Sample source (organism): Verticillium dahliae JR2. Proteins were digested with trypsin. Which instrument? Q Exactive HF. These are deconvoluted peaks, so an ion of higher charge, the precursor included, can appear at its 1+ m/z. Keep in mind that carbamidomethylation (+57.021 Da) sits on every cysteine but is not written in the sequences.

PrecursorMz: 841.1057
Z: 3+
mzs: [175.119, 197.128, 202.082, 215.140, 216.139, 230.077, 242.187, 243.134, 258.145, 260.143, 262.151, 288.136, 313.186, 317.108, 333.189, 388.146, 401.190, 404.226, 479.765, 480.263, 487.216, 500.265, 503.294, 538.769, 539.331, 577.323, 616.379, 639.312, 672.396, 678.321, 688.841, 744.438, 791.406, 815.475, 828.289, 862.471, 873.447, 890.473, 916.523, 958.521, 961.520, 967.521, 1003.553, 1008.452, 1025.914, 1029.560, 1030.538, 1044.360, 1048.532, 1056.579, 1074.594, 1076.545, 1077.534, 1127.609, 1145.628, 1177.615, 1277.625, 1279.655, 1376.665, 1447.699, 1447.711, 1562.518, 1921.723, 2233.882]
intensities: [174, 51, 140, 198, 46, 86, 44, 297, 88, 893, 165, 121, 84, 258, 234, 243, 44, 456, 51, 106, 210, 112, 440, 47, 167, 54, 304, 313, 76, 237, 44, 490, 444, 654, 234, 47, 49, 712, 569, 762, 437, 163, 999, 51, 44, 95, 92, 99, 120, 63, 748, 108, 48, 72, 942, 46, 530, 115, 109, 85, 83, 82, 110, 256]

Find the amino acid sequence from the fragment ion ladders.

The uncharged mass of the precursor at m/z 841.1057 (3+) is 2520.295 Da.

y series, C-terminal residue first, counted from water plus a proton (19.018):
y1 175.119: +156.101 = R
y2 262.151: +87.032 = S
y3 333.189: +71.038 = A
y4 404.226: +71.037 = A
y5 503.294: +99.068 = V
y6 616.379: +113.085 = L/I
y7 744.438: +128.059 = Q
y8 815.475: +71.037 = A
y9 916.523: +101.048 = T
y10 1003.553: +87.030 = S
y11 1074.594: +71.041 = A
y12 1145.628: +71.034 = A
Spacing between the final y ion and MH+: 1375.67 = a gap of unknown composition

Stepping through the b ions from the N-terminus, beginning from a proton (1.007):
b2 202.082: +201.075 = a gap consistent with N + S
b? 678.321: +476.239 = a gap of unknown composition
b? 791.406: +113.085 = L/I
b? 890.473: +99.067 = V
b? 961.520: +71.047 = A
b? 1277.625: +316.105 = a gap of unknown composition
b? 1447.711: +170.086 = a gap consistent with A + V, or G + L/I

b 1277.625 plus y 1145.628 differs from the neutral mass plus two protons by 99.06 = V

The steps fix <201.075><476.239>LVA<316.105>VAASTAQLVAASR, where a mass stands for residues that they leave open. Any L could be I.

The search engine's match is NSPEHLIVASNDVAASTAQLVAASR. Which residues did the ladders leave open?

201.075 Da is NS, whose residues add up to 201.075.
476.239 Da is PEHL, whose residues add up to 476.238.
316.105 Da is SND, whose residues add up to 316.102.
Peptide mass: 2520.293 Da (calculated).

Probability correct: 0.99
Fragment assignments: y(1)+ = 175.119, b(2)+ = 202.082, internal-ND = 230.077, internal-VAS = 258.145, y(2)+ = 262.151, internal-AQL = 313.186, internal-SND = 317.108, y(3)+ = 333.189, internal-ASND = 388.146, y(4)+ = 404.226, y(5)+ = 503.294, y(6)+ = 616.379, b(12)++ = 639.312, b(6)+ = 678.321, b(13)++ = 688.841, y(7)+ = 744.438, b(7)+ = 791.406, y(8)+ = 815.475, b(8)-NH3+ = 873.447, b(8)+ = 890.473, y(9)+ = 916.523, b(9)+ = 961.520, y(10)+ = 1003.553, b(10)-H2O+ = 1030.538, y(11)-H2O+ = 1056.579, y(11)+ = 1074.594, y(12)-H2O+ = 1127.609, y(12)+ = 1145.628, b(12)+ = 1277.625, b(14)+ = 1447.711